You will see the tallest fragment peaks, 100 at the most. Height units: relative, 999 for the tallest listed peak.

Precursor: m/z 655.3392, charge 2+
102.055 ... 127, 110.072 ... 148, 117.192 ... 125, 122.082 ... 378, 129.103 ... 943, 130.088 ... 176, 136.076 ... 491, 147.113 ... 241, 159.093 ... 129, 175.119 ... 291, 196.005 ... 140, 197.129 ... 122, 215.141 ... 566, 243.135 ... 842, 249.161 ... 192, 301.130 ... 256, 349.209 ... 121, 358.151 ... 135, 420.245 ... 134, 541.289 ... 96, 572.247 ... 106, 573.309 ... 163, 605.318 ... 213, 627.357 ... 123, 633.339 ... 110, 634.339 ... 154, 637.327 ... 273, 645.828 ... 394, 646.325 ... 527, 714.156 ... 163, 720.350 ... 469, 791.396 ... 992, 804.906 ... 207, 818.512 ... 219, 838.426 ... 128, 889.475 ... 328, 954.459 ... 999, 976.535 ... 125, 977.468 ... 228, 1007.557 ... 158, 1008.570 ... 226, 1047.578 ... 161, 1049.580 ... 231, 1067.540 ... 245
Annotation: 102.055 is a1; 129.103 is y1-H2O; 130.088 is y1-NH3; 136.076 is immonium Y; 147.113 is y1; 215.141 is a2; 243.135 is b2; 349.209 is y3; 420.245 is y4; 605.318 is y6; 646.325 is p-H2O^2; 720.350 is y7; 791.396 is y8; 954.459 is y9; 1067.540 is y10
Candidate: ELIYADNAATTK (high)
Mods: none
Molecular formula: C57H92N14O21
Intensity explained: 56%
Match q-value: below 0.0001
Protein: cysteine desulfurase (DEACI_0026, A0A8S0X786)
Position in protein: 4-15
Species: Acididesulfobacillus acetoxydans
Stretches of unproven order: E1-L2, N7-A8

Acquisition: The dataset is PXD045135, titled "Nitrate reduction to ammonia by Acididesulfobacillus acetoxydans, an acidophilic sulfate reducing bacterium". Organism: Acididesulfobacillus acetoxydans. Sample details: strain: DSM 29876; material: cells; medium: anoxic basal medium with glycerol and yeast extract; time: mid-exponential phase; treatment: nitrate as electron acceptor (20 mM nitrate). Proteolysis: trypsin. Which instrument and fragmentation? Orbitrap Exploris 480 and HCD.